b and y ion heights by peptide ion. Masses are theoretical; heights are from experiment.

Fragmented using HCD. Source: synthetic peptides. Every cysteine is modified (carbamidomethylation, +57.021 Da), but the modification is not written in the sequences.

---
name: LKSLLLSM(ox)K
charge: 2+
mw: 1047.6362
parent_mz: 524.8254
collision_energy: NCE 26
peak_mz: [147.113,242.186,294.148,329.218,381.180,442.302,468.283,494.264,555.386,607.348,668.471,720.432,807.464,902.538,935.559]
rel_int: [30,340,20,50,110,30,260,120,50,110,50,100,1000,20,30]
ann: ["y(1)","b(2)","y(2)","b(3)","y(3)","b(4)","y(8)++","y(4)","b(5)","y(5)","b(6)","y(6)","y(7)","b(8)","y(8)"]

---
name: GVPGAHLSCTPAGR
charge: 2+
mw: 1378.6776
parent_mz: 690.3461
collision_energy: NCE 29
peak_mz: [400.230,499.745,519.267,535.264,563.775,603.290,612.301,632.352,661.309,748.341,861.425,998.484,1126.542,1223.595]
rel_int: [20,70,20,20,20,60,1000,20,20,120,90,40,20,30]
ann: ["y(4)","y(9)++","b(6)","y(10)++","y(11)++","b(13)++","y(12)++","b(7)","y(6)","y(7)","y(8)","y(9)","y(11)","y(12)"]

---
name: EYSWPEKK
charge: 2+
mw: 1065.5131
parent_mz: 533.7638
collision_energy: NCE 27
peak_mz: [147.113,275.208,293.113,344.195,380.145,387.711,404.250,469.243,501.303,566.225,687.382,774.414,792.320,920.415,937.478]
rel_int: [70,260,110,30,50,80,40,100,1000,10,140,420,10,20,20]
ann: ["y(1)","y(2)","b(2)","y(5)++","b(3)","y(6)++","y(3)","y(7)++","y(4)","b(4)","y(5)","y(6)","b(6)","b(7)","y(7)"]

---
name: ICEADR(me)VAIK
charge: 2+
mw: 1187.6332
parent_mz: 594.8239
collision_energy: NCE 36
peak_mz: [147.113,260.197,274.122,331.234,380.176,403.165,429.711,430.302,458.267,465.229,538.282,600.419,715.446,759.345,786.483,858.414,915.526,929.451,1042.535,1075.556]
rel_int: [490,220,330,80,90,70,110,50,20,110,830,240,130,90,480,80,1000,720,230,690]
ann: ["y(1)","y(2)","b(2)","y(3)","b(6)++","b(3)","b(7)++","y(4)","y(8)++","b(8)++","y(9)++","y(5)","y(6)","b(6)","y(7)","b(7)","y(8)","b(8)","b(9)","y(9)"]